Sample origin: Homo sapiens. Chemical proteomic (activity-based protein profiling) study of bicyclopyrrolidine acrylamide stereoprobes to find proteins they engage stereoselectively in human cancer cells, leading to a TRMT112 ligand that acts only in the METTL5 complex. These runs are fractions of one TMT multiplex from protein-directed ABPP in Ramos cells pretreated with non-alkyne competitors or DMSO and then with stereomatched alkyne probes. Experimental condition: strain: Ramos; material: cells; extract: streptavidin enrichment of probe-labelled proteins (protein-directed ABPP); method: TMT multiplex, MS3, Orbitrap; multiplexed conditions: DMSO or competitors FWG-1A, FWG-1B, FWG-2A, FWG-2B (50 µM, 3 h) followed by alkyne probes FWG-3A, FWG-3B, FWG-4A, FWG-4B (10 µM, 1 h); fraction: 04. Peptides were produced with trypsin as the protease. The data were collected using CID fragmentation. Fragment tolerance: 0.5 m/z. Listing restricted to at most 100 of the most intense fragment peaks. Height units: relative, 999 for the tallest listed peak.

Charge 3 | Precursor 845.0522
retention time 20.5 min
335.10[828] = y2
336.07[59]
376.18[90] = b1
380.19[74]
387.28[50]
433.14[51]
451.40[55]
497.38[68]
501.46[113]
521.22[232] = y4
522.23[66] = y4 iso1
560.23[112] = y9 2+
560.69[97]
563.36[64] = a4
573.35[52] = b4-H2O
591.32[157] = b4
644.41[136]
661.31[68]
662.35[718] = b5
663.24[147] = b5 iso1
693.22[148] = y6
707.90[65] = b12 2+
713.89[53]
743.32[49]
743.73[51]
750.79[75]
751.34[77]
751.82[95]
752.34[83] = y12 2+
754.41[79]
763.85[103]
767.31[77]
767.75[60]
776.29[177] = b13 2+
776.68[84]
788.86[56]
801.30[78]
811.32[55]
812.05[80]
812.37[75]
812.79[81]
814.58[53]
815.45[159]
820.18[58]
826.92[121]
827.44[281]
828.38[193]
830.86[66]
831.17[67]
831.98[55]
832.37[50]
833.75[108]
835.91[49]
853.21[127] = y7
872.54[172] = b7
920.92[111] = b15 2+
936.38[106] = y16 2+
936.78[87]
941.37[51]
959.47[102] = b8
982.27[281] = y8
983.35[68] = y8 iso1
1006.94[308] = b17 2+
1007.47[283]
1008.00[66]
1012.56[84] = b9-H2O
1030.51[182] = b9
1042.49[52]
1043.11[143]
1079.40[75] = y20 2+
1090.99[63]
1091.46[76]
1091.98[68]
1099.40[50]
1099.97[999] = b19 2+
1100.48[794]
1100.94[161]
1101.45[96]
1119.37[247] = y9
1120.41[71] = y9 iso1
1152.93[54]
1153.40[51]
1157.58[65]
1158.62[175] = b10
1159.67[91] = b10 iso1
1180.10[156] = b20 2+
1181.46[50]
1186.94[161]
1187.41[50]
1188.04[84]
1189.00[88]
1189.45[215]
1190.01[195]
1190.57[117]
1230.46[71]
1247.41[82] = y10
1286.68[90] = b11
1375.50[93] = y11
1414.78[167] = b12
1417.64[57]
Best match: [TMTpro]-AGGTAPLSAQQQHEC[Carbamidomethyl]GDADC[Carbamidomethyl]R
Confidence in the match: 0.99
Chemical formula: C94[13C]7H162N32[15N]2O38S2
Precursor mass error: -2.3 ppm
Backbone bonds with an ion: 15 of 20
Protein match: F-box/LRR-repeat protein 17 (FBXL17, Q9UF56)
Protein positions: 281-301
Order not shown by the fragments: G2-T4, P6-L7, G16-D17, A18-D19